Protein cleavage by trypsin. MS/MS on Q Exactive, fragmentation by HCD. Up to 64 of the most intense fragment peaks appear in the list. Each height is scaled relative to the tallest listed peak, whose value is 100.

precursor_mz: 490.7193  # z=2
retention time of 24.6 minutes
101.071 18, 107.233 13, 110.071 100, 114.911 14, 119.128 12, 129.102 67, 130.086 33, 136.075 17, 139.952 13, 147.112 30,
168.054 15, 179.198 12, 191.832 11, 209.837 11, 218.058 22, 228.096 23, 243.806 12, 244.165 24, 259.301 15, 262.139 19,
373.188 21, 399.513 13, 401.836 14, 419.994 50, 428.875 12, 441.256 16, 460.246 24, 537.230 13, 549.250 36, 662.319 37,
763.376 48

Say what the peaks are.
147.112: y1 +K, 262.139: y2 +D, 549.250: y5 +SAE, 763.376: y7 +TL, 218.058: b2 +GC[+57.0215], 129.102: y1-H2O, 130.086: y1-NH3, 373.188: y7-H2O++

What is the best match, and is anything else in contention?
GC[+57.0215]TLSAEDK
Chance of being right: 98%
Could also be: none

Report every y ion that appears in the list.
y1, y2, y5 and y7.